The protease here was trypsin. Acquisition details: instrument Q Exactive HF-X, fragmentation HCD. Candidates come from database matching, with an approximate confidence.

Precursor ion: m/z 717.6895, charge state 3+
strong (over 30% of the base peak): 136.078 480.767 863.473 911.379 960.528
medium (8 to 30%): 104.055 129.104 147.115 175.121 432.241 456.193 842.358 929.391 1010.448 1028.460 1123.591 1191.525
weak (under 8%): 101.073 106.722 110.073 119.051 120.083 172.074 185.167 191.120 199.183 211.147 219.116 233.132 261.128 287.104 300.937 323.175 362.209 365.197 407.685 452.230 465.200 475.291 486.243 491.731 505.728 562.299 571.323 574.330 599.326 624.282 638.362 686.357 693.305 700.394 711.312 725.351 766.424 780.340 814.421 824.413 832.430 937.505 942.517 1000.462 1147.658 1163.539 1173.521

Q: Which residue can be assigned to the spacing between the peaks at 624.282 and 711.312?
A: The two peaks differ by 87.030; this matches serine (S), residue mass 87.032.

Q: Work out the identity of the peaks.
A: {"y8": 960.528, "immonium Y": 136.078, "y8^2": 480.767, "b10-H2O": 911.379, "y7": 863.473, "b11": 1028.460, "b11-H2O": 1010.448, "b10": 929.391, "b10-H2O^2": 456.193, "b12": 1191.525, "y9": 1123.591, "y7^2": 432.241, "y1-H2O": 129.104, "immonium M": 104.055, "b9": 842.358, "y1": 147.115, "internal PPQYL": 599.326, "b8": 711.312, "y9^2": 562.299, "y3": 362.209, "internal YP-CO": 233.132, "b7": 624.282, "b10^2": 465.200, "b11-H2O^2": 505.728, "a11": 1000.462, "b4": 365.197, "y5": 638.362, "internal YPPQ": 486.243, "internal YP": 261.128, "internal PPQYLS": 686.357, "y6": 766.424, "y8-H2O": 942.517, "a2": 101.073, "internal PPQ": 323.175, "b5": 452.230, "b8-H2O": 693.305, "immonium H": 110.073, "b12-H2O": 1173.521, "y4": 475.291}

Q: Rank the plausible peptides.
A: AGVHSGDSMSVYPPQYLSQK
ID confidence: very high, 99%

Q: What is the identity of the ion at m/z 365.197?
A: m/z 365.197 is labelled b4, which refers to the first 4 residues (AGVH), charge 1+.

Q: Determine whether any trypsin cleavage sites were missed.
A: No site was missed.

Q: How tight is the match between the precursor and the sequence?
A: Calculated m/z: 717.6774; error: +16.9 ppm.

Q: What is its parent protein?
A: Carbamoyl phosphate synthase large chain (carB, A0ABS7V3S6, Leuconostoc gelidum), residues 776 to 795 (not unique: other genes encoding it, 1).